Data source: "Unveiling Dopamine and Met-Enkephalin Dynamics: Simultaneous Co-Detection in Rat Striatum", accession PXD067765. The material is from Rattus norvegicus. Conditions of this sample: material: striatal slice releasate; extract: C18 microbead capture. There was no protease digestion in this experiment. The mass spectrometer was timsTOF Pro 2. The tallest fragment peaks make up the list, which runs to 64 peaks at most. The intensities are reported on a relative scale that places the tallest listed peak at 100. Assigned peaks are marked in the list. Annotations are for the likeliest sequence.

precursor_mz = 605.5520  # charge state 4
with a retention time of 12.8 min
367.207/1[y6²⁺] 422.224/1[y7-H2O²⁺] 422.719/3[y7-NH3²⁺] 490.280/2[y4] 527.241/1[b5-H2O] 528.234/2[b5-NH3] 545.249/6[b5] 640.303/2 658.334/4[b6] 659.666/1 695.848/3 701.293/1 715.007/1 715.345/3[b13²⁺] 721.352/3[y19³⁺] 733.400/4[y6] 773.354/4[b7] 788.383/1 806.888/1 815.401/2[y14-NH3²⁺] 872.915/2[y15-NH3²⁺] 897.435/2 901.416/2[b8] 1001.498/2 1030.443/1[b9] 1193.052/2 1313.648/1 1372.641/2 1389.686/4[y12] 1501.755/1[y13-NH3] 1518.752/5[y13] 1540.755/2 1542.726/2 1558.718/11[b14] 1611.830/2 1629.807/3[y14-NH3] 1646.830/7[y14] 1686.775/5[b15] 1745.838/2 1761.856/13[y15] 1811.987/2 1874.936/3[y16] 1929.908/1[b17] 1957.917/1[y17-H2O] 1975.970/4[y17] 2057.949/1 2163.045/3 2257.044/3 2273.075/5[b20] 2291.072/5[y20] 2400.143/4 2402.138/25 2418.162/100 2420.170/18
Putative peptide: KEGETLDQEARTAEQKDETLK
Probability: 0.99
Share of listed intensity explained: 38% | Cleavages seen: 13 of 20 | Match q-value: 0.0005 | Observed mass: 2418.179 Da | Order not shown by the fragments: G3-E4, A10-A13, K16-D17, E18-L20